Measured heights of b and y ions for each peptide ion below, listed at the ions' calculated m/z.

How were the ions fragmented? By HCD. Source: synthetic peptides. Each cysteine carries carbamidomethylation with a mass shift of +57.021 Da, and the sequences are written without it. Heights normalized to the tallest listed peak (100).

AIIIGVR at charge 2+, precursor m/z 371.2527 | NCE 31
175.12 14 y1
185.13 25 b2
274.19 2 y2
298.21 4 b3
331.21 39 y3
444.29 58 y4
557.38 100 y5
670.46 2 y6

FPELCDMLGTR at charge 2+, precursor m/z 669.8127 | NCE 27
175.12 6 y1
245.13 13 b2
333.19 7 y3
374.17 14 b3
446.27 5 y4
487.26 2 b4
547.75 2 y9++
577.31 8 y5
596.28 100 y10++
647.29 2 b5
692.34 11 y6
762.31 4 b6
852.37 26 y7
965.45 25 y8
1094.50 30 y9
1191.55 5 y10

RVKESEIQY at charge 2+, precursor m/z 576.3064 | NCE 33
182.08 25 y1
256.18 9 b2
300.68 4 b5++
310.14 23 y2
365.20 20 b6++
384.27 8 b3
421.74 33 b7++
423.22 2 y3
485.77 36 b8++
513.31 14 b4
600.35 8 b5
729.39 100 b6
842.47 55 b7
970.53 11 b8

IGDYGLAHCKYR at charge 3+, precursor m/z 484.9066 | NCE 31
171.11 7 b2
175.12 6 y1
286.14 5 b3
338.18 4 y2
382.19 6 y5++
417.71 8 y6++
466.28 4 y3
474.25 5 y7++
502.76 21 y8++
506.22 2 b5
584.29 42 y9++
626.31 11 y4
641.80 23 y10++
670.31 100 y11++
763.37 18 y5
834.40 16 y6
947.49 2 y7
1004.51 5 y8

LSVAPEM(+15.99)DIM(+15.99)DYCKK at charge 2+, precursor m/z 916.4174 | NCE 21
201.12 2 b2
300.19 12 b3
371.23 20 b4
435.24 5 y3
598.30 12 y4
713.33 3 y5
731.31 100 y11++
744.36 3 b7
766.83 55 y12++
816.36 17 y13++
859.39 5 b8
859.88 7 y14++
860.36 7 y6
973.45 7 y7
1088.48 2 y8
1234.53 7 b11
1235.51 5 y9
1461.61 40 y11

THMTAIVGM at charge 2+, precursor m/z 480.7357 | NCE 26
150.06 53 y1
207.08 100 y2
239.11 7 b2
306.15 22 y3
328.17 2 b6++
370.15 8 b3
377.70 3 b7++
406.21 3 b8++
471.20 5 b4
542.24 38 b5
655.32 91 b6
754.39 61 b7
811.41 28 b8

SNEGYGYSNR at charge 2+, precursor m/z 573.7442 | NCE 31
175.12 5 y1
202.08 48 b2
289.16 4 y2
331.12 12 b3
376.19 22 y3
380.17 2 y6++
388.15 6 b4
539.26 15 y4
551.21 2 b5
596.28 100 y5
759.34 33 y6
816.36 81 y7
945.41 42 y8

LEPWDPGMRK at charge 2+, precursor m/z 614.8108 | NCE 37
243.13 6 b2
294.67 3 y5++
445.22 2 y7++
491.28 2 y4
493.75 9 y8++
588.33 100 y5
703.36 11 y6
889.43 8 y7
986.49 9 y8

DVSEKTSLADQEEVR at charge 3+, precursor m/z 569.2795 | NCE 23
175.12 6 y1
215.10 37 b2
274.19 6 y2
302.13 3 b3
330.67 6 y5++
388.18 10 y6++
403.23 13 y3
423.70 7 y7++
430.72 3 b8++
466.24 3 b9++
480.24 2 y8++
523.76 3 y9++
532.27 23 y4
587.78 2 b11++
638.33 5 y11++
652.30 2 b12++
660.33 12 y5
702.85 5 y12++
746.37 100 y13++
747.35 17 b7
775.36 17 y6
846.40 9 y7
860.44 7 b8
931.47 4 b9
1046.51 4 y9
1147.56 1 y10

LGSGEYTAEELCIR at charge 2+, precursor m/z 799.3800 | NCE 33
171.11 27 b2
175.12 18 y1
258.14 8 b3
288.20 7 y2
315.17 4 b4
444.21 10 b5
448.23 20 y3
561.32 23 y4
577.78 2 y9++
607.27 3 b6
690.36 32 y5
708.32 2 b7
819.40 45 y6
890.44 73 y7
991.49 100 y8
1154.55 70 y9
1283.59 13 y10
1340.62 13 y11
1427.65 7 y12
1484.67 8 y13

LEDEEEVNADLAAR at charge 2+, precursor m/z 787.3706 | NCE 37
175.12 35 y1
243.13 44 b2
246.16 15 y2
317.19 19 y3
358.16 42 b3
430.28 86 y4
487.20 10 b4
545.30 23 y5
616.25 3 b5
616.34 35 y6
730.38 100 y7
829.45 94 y8
958.50 75 y9
1087.54 55 y10
1216.58 21 y11
1331.61 37 y12